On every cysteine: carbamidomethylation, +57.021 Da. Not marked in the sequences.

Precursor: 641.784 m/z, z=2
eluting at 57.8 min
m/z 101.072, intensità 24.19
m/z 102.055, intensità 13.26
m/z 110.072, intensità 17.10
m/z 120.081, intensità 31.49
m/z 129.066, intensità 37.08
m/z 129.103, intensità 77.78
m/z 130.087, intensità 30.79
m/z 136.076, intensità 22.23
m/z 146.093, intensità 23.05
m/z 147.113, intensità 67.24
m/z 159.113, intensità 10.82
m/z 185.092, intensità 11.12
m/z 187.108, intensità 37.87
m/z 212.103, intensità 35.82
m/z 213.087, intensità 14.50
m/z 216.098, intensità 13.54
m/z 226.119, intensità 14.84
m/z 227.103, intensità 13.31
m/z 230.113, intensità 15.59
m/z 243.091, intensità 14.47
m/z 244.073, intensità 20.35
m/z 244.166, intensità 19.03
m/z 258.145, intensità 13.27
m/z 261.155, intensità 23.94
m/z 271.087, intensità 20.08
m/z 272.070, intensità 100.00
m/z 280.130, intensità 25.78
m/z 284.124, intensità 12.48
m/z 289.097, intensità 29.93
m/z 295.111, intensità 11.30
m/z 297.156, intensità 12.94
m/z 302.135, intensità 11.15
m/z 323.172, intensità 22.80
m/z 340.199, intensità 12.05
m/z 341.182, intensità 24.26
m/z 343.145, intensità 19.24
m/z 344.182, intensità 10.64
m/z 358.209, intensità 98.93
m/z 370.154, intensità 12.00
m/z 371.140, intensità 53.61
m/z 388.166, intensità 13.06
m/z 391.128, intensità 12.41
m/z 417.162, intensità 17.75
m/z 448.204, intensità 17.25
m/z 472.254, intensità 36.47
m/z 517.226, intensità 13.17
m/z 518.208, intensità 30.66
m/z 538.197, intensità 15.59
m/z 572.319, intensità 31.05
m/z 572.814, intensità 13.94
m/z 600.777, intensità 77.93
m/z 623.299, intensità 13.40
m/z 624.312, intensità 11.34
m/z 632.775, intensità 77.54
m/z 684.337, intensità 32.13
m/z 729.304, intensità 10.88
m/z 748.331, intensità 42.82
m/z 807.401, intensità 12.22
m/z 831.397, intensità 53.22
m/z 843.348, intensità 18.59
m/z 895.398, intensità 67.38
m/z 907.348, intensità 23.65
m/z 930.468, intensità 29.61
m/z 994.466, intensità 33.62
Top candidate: QCVFM(ox)ENPNK (firm)
Modified residues: oxidation on M5
Chemical formula: C53H83N15O18S2
Theoretical neutral mass: 1281.5482 Da
Intensity explained: 63%
Cleavages seen: 7 of 9
Measured neutral mass: 1281.553 Da
Residues whose order the peaks leave open: Q1-C2, M5-E6
Assignments: 147.113 [y1], 261.155 [y2], 358.209 [y3], 472.254 [y4], 748.331 [y6], 895.398 [y7], 448.204 [y7(2+)], 994.466 [y8], 289.097 [b2], 388.166 [b3], 129.103 [y1-18], 130.087 [y1-17], 340.199 [y3-18], 341.182 [y3-17], 831.397 [y7-64], 930.468 [y8-64], 271.087 [b2-18], 272.070 [b2-17], 370.154 [b3-18], 371.140 [b3-17], 517.226 [b4-18], 518.208 [b4-17], 907.348 [b7-18], 101.072 [a1], 632.775 [precursor-18(2+)], 212.103 [int(NP)], 295.111 [int(FM(ox))], 391.128 [int(M(ox)EN)], 538.197 [int(FM(ox)EN)], 102.055 [immonium E], 120.081 [immonium F]

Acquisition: Organism(s): Homo sapiens. Sample details: material: colorectal tissue, microdissected cells (FFPE); clinical group: adenoma. The peptides result from digestion with trypsin. Fragment ions were generated by HCD.